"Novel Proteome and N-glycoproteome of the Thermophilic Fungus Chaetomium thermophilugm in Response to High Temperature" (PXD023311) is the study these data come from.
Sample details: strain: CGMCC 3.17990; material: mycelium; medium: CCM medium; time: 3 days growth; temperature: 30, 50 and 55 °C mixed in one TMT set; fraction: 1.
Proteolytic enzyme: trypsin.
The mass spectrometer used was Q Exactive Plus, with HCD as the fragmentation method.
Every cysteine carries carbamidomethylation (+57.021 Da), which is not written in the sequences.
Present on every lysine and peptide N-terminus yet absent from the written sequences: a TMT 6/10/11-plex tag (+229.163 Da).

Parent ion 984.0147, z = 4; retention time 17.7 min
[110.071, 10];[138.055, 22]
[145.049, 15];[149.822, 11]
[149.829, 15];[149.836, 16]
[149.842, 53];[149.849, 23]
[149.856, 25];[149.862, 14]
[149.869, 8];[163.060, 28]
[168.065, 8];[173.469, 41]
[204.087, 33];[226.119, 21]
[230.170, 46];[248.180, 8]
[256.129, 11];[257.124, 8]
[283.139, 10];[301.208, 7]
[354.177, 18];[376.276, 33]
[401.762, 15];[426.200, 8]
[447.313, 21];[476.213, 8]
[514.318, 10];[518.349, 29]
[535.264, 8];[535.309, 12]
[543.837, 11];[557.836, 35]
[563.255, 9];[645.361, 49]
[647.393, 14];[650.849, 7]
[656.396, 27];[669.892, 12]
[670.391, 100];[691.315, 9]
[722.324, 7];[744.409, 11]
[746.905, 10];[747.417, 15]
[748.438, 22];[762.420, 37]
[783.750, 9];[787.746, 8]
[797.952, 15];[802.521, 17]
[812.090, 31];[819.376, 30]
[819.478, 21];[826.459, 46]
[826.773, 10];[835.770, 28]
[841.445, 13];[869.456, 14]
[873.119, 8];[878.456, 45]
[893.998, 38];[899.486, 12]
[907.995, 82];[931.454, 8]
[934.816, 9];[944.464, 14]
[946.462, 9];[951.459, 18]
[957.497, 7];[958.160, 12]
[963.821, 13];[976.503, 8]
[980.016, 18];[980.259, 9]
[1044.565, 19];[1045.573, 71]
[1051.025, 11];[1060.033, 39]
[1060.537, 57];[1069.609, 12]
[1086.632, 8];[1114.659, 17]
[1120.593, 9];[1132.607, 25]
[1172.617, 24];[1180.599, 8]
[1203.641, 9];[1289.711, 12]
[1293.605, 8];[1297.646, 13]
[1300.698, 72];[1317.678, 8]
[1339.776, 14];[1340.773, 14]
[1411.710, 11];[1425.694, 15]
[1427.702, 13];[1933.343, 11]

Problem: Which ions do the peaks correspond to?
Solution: 670.391 -> b10(2+) | 907.995 -> b15(2+) | 1300.698 -> y11 | 1045.573 -> y8 | 1060.537 -> y20(2+) M+1 | 826.459 -> b14(2+) | 230.170 -> cleaved tag | 878.456 -> b24(3+) | 1060.033 -> y20(2+) | 557.836 -> b8(2+) | 376.276 -> y1 | 812.090 -> b22(3+) | 518.349 -> y3 | 835.770 -> b23(3+) | 1132.607 -> y9 | 748.438 -> y5 | 819.478 -> y6 | 226.119 -> internal PQ | 447.313 -> y2 | 354.177 -> internal GAQP | 1114.659 -> b8 | 802.521 -> b4 | 401.762 -> b4(2+) | 797.952 -> b13(2+) | 647.393 -> y4 | 1340.773 -> b10 M+1 | 1339.776 -> b10 | 1297.646 -> y25(2+) | 899.486 -> b15-NH3(2+) | 1051.025 -> y20-H2O(2+) | 256.129 -> internal PGT | 110.071 -> H immonium | 283.139 -> internal QPG | 514.318 -> b7(2+) | 1203.641 -> y10 | 563.255 -> internal PPGSSH | 1120.593 -> b20(2+) | 426.200 -> internal PPGSS | 257.124 -> internal GAQ | 476.213 -> internal PGTGY | 1180.599 -> b21-NH3(2+) | 301.208 -> b1 | 650.849 -> y11(2+)

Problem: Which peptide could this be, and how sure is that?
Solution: ASGKPAGSPQPGTGYPPGSSHGAQPASPEATEAAK, probability 99%

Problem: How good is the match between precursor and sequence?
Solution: Computed m/z 984.0141, giving +0.6 ppm error.

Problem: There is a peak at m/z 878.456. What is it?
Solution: m/z 878.456 is due to b24(3+), that is, the first 24 residues (ASGKPAGSPQPGTGYPPGSSHGAQ), charge 3+.

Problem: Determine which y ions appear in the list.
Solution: y1, y2, y3, y4, y5, y6, y8, y9, y10, y11, y20 and y25.